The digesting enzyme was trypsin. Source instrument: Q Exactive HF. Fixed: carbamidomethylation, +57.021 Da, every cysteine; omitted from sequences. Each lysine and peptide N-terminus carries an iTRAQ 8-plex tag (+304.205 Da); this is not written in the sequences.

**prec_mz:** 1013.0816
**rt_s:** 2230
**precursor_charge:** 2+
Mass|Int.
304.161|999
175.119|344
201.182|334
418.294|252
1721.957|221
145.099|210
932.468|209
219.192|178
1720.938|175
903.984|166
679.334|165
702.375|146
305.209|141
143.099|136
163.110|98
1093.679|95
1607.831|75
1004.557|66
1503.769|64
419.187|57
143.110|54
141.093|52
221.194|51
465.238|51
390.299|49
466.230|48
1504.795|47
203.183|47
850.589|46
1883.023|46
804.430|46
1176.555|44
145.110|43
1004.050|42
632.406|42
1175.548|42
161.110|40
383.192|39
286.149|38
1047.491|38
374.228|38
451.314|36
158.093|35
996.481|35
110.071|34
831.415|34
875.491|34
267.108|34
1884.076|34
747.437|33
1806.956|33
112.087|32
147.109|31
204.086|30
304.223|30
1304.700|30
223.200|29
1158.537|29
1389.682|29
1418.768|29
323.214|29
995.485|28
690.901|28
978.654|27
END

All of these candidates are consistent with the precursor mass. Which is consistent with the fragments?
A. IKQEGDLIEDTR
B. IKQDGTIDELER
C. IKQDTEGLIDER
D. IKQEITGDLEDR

IKQDTEGLIDER, listed as C.

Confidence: very high
Marked peaks: y1+ (175.119), y2+ (304.161), y3+ (419.187), y6+ (702.375), y7+ (831.415), y8+ (932.468), y9+ (1047.491), y10+ (1175.548), y11+ (1607.831), y11++ (804.430), b1+ (418.294), b2+ (850.589), b3+ (978.654), b4+ (1093.679), b7++ (690.901), b8++ (747.437), b10+ (1721.957), y1-NH3+ (158.093), y2-H2O+ (286.149), y10-NH3+ (1158.537), a1+ (390.299), prec-NH3++ (1004.557), imm. R-NH3 (112.087), cleaved tag (305.209), y10+ isotope (1176.555)